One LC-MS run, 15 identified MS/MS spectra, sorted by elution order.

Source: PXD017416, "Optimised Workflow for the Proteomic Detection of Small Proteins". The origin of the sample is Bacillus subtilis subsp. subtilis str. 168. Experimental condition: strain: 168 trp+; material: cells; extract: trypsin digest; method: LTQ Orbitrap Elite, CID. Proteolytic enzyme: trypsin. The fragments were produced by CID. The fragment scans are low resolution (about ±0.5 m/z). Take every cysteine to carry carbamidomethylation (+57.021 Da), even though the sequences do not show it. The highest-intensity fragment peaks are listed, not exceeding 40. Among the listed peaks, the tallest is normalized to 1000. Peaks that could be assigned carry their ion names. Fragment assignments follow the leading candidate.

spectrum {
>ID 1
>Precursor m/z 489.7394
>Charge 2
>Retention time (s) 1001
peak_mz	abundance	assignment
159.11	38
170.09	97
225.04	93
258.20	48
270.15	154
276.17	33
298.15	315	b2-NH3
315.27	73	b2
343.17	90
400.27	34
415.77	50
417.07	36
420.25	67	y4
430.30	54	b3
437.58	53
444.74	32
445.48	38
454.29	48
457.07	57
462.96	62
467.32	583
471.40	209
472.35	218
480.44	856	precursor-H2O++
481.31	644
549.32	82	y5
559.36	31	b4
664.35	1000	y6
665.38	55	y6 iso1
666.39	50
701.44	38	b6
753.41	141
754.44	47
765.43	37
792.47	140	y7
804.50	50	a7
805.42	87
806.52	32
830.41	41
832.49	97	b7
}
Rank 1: WKDEAAMK
Confidence: firm, 99%

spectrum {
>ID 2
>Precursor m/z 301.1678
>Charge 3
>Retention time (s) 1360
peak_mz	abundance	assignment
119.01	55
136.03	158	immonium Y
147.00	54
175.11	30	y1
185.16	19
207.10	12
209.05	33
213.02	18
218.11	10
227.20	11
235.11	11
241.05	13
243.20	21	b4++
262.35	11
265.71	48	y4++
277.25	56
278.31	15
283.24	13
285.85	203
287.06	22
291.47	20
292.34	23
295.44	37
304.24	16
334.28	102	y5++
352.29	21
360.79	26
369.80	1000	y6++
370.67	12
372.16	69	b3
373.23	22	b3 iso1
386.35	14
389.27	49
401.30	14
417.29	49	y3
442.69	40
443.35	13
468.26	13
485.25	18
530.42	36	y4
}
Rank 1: YAHLIER
Confidence: firm, 99%

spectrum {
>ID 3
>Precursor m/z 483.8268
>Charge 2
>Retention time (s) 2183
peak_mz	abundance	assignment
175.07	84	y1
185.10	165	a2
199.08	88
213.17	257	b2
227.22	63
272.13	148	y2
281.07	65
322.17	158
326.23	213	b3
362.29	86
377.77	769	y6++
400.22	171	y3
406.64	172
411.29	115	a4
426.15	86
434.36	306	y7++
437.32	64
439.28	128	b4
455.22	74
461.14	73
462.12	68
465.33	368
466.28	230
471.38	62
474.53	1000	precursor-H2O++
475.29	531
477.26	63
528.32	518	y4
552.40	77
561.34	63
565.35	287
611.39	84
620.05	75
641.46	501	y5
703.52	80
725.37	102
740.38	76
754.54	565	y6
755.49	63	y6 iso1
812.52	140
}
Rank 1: VLLLQKPR
Confidence: firm, 99%

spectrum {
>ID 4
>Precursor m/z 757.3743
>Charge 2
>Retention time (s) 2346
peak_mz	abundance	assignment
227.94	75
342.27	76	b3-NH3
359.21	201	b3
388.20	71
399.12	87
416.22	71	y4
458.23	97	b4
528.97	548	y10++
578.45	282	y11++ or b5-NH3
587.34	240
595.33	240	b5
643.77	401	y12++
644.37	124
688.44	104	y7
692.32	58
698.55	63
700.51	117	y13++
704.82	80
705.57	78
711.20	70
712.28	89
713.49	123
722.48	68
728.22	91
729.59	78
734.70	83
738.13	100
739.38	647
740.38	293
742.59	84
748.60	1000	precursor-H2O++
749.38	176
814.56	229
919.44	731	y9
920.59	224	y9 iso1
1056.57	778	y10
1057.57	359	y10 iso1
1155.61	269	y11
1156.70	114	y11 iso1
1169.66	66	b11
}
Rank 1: NLMVHCANSAAGLR
Confidence: firm, 99%

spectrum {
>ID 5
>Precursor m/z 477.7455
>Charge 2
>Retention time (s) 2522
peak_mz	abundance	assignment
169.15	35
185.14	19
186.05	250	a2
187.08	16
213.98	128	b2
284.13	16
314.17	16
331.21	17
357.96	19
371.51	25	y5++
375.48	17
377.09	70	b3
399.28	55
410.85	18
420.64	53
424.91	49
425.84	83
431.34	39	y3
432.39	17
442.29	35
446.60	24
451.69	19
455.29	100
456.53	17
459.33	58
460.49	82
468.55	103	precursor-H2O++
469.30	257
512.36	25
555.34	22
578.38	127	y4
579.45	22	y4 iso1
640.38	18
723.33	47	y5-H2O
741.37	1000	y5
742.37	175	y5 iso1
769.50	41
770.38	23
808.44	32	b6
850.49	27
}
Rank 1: NVYFFHK
Confidence: firm, 99%

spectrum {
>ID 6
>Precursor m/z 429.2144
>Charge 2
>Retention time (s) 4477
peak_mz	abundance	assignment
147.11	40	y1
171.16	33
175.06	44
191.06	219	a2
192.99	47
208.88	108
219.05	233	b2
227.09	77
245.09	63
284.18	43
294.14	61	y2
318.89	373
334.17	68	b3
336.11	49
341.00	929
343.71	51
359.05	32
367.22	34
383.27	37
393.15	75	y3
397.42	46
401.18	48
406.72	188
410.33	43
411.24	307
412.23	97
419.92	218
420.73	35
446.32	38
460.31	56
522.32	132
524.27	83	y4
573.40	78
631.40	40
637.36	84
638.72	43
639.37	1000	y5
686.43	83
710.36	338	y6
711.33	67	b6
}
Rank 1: FADMVFK
Confidence: firm, 99%

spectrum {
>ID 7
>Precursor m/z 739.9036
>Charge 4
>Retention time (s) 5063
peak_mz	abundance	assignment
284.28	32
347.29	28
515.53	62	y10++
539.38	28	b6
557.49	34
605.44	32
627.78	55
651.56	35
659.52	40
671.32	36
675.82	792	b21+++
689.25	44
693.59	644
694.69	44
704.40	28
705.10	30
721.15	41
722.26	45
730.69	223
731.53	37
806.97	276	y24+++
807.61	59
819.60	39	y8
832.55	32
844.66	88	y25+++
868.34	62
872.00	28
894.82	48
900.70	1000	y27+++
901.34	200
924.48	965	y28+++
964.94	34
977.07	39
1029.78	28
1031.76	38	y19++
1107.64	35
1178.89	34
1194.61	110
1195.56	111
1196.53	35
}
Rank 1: SVAPALGAGNGVVLKPHEETPICGGTLIAK
Confidence: good, 90%

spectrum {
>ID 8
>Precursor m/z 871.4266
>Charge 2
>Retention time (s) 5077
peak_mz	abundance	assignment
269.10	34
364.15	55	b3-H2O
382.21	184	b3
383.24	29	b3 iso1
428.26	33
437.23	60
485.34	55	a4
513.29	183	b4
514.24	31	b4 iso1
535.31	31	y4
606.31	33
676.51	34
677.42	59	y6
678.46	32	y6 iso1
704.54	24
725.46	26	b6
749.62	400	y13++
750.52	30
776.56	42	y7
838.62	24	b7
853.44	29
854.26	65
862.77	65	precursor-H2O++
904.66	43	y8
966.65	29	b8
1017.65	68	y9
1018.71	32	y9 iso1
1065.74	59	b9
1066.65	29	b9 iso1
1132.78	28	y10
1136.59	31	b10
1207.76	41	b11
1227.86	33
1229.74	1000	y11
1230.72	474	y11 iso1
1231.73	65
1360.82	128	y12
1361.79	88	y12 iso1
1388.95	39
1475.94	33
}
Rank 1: IMHMPDLQVAATCVR
Confidence: good, 90%

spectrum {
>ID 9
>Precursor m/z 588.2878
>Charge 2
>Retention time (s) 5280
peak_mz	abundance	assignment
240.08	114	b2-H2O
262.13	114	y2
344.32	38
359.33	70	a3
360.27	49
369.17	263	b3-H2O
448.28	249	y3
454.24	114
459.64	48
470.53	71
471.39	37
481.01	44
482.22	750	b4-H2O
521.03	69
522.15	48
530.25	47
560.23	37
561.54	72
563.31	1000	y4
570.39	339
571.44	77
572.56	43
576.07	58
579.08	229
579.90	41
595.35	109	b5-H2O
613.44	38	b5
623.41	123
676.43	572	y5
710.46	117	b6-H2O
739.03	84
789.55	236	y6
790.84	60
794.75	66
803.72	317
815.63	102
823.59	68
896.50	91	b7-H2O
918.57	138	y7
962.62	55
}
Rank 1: EQELLDWSR
Confidence: firm, 99%

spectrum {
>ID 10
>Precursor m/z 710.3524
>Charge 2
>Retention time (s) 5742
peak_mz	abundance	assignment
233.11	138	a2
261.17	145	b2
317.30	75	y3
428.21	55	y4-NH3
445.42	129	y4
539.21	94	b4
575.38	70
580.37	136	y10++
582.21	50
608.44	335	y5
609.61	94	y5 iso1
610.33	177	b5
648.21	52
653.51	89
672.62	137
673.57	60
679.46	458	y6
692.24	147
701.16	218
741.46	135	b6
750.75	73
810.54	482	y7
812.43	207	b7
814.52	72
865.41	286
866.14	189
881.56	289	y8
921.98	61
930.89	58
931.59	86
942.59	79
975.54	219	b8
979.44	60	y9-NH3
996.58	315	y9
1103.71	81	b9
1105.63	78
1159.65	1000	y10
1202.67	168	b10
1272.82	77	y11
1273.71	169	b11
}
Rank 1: FIYDAMAYQVAK
Confidence: firm, 99%

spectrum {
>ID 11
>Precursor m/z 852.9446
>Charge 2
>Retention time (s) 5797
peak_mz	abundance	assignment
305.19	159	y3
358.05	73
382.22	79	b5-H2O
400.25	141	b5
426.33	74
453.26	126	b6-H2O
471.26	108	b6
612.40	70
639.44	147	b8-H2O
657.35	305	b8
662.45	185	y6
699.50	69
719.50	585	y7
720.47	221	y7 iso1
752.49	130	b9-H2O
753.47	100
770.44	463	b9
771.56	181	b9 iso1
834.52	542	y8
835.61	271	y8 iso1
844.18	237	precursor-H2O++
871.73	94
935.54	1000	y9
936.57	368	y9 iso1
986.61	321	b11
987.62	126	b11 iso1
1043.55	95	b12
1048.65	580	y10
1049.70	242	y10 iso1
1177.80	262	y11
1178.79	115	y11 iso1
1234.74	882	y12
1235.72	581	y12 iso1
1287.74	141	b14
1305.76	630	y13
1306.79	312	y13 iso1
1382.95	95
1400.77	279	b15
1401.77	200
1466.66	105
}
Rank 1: ASGAIAGEITDGPFLSAK
Confidence: firm, 99%

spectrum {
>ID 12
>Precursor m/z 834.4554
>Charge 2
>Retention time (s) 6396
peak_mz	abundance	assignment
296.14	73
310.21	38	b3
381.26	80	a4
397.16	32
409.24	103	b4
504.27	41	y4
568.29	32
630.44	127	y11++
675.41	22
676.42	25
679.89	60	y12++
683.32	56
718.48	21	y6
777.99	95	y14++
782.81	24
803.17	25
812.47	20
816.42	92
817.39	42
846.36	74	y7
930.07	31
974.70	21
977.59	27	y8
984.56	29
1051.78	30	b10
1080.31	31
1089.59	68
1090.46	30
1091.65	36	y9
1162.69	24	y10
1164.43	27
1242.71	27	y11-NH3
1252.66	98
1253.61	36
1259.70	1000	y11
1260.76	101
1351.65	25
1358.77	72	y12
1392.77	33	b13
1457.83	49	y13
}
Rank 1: LPVVPANMQTIIDEK
Confidence: firm, 99%

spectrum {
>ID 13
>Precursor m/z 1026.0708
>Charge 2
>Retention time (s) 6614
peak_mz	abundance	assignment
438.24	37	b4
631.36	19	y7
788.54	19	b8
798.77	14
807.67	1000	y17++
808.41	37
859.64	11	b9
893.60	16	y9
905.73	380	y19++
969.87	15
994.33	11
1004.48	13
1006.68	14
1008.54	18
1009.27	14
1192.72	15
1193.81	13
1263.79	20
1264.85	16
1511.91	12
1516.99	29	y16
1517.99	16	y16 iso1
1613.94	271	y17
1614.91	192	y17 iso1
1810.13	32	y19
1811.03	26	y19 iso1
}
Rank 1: LQPVPPGVAGELYVSGAGLAR
Confidence: good, 90%

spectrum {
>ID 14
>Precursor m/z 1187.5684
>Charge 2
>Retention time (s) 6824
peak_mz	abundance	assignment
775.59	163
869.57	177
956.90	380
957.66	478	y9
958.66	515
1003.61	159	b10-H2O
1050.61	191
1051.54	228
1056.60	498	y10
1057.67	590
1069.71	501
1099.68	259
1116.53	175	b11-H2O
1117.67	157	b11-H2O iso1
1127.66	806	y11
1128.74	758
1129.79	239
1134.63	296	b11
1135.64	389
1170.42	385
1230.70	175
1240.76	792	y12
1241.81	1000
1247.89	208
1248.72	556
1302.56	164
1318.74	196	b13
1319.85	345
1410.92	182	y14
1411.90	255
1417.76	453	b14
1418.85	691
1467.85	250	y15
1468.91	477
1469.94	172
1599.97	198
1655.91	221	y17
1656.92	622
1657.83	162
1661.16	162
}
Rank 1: SEMEELGMGGILAVNQGSTEPPK
Confidence: good, 90%

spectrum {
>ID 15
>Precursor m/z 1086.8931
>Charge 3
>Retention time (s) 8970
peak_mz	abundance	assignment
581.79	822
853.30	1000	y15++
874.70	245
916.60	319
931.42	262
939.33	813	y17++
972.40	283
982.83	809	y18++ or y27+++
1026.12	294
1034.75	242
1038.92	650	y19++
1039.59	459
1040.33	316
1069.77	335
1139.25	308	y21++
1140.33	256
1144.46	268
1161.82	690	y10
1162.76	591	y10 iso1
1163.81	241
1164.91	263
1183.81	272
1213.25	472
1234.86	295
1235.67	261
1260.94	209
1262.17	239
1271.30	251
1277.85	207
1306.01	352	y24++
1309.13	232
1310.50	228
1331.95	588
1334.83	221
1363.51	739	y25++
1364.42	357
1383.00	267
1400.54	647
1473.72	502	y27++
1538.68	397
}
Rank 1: IAEGYDADFTVLSGDPFAIDPAQLHLLEIK
Confidence: good, 90%